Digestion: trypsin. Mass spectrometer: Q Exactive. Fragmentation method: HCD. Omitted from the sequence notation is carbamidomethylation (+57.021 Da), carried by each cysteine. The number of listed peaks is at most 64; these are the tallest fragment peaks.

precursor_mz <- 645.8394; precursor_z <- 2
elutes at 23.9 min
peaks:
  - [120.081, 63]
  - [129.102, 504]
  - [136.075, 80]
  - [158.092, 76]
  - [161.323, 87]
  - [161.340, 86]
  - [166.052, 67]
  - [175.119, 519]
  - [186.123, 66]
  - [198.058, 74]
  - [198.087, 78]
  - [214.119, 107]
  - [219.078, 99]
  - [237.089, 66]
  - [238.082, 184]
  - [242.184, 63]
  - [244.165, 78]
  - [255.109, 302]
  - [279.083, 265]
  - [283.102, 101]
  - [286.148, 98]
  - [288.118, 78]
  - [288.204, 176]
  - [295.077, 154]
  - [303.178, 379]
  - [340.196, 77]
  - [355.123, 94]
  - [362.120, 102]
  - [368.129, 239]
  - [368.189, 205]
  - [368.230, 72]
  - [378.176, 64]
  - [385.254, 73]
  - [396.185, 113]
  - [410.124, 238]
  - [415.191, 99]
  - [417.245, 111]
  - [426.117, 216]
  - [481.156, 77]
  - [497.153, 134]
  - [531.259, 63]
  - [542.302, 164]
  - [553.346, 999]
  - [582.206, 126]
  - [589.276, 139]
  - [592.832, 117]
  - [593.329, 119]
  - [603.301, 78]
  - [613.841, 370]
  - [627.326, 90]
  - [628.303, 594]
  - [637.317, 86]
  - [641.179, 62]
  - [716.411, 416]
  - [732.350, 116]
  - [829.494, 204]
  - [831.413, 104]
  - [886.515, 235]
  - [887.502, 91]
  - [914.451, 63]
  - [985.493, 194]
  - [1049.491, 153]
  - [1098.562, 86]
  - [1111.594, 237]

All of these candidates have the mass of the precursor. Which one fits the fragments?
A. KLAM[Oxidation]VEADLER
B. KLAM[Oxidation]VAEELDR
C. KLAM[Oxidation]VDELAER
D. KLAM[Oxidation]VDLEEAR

(A)
b and y ions matched to peaks: 7 for A, 5 for B, 5 for C and 5 for D.

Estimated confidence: 99%
Fragment annotation: 175.12: y1 +R; 417.25: y3 +LE; 603.30: y5 +AD; 732.35: y6 +E; 831.41: y7 +V; 1049.49: y9 +AM[Oxidation]; 242.18: b2 +KL; 158.09: y1-NH3; 286.15: y2-H2O; 914.45: y8-CH4SO; 985.49: y9-CH4SO; 542.30: b5-NH3; 1098.56: b10-H2O; 613.84: precursor-CH4SO^2; 637.32: precursor-NH3^2